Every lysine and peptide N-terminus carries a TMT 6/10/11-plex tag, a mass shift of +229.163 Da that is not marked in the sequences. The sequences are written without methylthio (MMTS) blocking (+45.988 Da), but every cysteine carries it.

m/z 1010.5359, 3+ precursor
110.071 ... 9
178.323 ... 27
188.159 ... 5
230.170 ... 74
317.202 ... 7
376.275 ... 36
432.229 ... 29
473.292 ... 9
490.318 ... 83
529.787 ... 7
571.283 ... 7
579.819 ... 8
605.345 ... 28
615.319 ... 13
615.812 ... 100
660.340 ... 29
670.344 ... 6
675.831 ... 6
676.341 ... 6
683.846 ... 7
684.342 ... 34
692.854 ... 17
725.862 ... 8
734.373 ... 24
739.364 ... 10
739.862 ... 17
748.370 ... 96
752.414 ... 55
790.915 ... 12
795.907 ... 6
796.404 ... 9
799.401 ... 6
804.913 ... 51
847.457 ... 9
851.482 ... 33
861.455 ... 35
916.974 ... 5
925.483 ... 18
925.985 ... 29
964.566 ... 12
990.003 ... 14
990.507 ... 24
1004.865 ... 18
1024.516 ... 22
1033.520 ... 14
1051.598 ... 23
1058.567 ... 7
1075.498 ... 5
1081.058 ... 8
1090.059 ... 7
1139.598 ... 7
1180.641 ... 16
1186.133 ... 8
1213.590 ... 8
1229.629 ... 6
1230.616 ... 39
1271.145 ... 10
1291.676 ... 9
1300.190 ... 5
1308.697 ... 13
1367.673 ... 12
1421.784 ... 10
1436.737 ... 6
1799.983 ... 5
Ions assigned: y1 at 376.275, y2 at 490.318, y3 at 605.345, y4 at 752.414, y5 at 851.482, y6 at 964.566, y7 at 1051.598, y8 at 1180.641, y9 at 1308.697, y10 at 1421.784, y13 at 1799.983, b1 at 317.202, b2 at 432.229, b4 at 660.340, b7 at 1058.567, b7++ at 529.787, b9 at 1230.616, b9++ at 615.812, b10 at 1367.673, b10++ at 684.342, b11++ at 748.370, b12++ at 804.913, b13++ at 861.455, b14++ at 925.483, b15++ at 990.003, b16++ at 1033.520, b17++ at 1090.059, b18++ at 1139.598, y2-NH3 at 473.292, y9-NH3 at 1291.676, b9-NH3 at 1213.590, b10-NH3++ at 675.831, b11-H2O++ at 739.364, b11-NH3++ at 739.862, b12-H2O++ at 795.907, b12-NH3++ at 796.404, b14-NH3++ at 916.974, b16-H2O++ at 1024.516, b17-H2O++ at 1081.058, parent-NH3+++ at 1004.865, immonium H at 110.071, intact tag at 230.170, b14++ isotope at 925.985, b15++ isotope at 990.507
Proposed peptide: SN(deam)IDRLEGDHQLLQESLVFDNK, 99%
Molecular formula: C126[13C]8H215N33[15N]2O44 | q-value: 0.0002 | Source protein: Alpha-actinin-3 (Actn3, O88990) | Taxon: Mus musculus | Observed mass: 3028.586 Da

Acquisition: Origin (species): Mus musculus. The sample: strain: C57BL/6J; material: quadriceps muscle; extract: TiO2 phosphopeptide enrichment (acetyl-lysine flow-through); sex: female; mixed groups: young, aged, aged + Corylin, pooled reference. The proteins were cleaved with trypsin. Mass spectrometer used: Orbitrap Fusion Lumos.